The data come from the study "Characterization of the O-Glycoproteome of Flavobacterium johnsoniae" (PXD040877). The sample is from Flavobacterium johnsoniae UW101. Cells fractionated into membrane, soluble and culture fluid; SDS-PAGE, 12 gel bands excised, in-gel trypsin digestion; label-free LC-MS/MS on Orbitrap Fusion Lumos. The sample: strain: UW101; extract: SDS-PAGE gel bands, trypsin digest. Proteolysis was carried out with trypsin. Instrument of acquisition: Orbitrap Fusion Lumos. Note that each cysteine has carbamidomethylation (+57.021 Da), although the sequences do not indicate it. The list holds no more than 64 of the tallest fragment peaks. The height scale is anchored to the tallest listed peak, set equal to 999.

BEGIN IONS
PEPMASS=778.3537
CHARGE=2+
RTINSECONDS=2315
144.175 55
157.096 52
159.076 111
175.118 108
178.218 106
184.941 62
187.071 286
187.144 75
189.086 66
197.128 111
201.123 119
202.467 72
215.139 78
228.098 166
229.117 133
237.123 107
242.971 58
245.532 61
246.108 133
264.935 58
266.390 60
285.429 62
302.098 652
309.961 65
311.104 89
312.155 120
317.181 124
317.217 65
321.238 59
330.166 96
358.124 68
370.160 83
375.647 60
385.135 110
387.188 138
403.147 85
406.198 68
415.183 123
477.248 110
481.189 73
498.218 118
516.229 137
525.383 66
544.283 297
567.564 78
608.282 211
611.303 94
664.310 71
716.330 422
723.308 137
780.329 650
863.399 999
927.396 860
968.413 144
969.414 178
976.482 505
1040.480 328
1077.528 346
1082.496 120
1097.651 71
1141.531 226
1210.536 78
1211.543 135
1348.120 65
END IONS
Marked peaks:
m/z 175.118: y1
m/z 608.282: y5
m/z 723.308: y6
m/z 780.329: y7
m/z 927.396: y8
m/z 1040.480: y9
m/z 1141.531: y10
m/z 187.071: b2
m/z 302.098: b3
m/z 415.183: b4
m/z 516.229: b5
m/z 544.283: y5-CH4SO
m/z 716.330: y7-CH4SO
m/z 863.399: y8-CH4SO
m/z 976.482: y9-CH4SO
m/z 1077.528: y10-CH4SO
m/z 498.218: b5-H2O
m/z 611.303: b6-H2O
m/z 159.076: a2
m/z 387.188: a4
m/z 312.155: int(DLT-H2O)
m/z 330.166: int(DLT)
Sequence: GEDLTIFGDGM(ox)QTR [confident]
Modified residues: oxidation on M11
Monoisotopic mass: 1554.6984 Da
Precursor error: -3.6 ppm
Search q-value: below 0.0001
Protein: UDP-glucuronate decarboxylase (Fjoh_1037, A5FL45)
Precursor neutral mass: 1554.693 Da
Order taken from the database: G1-E2, G10-T13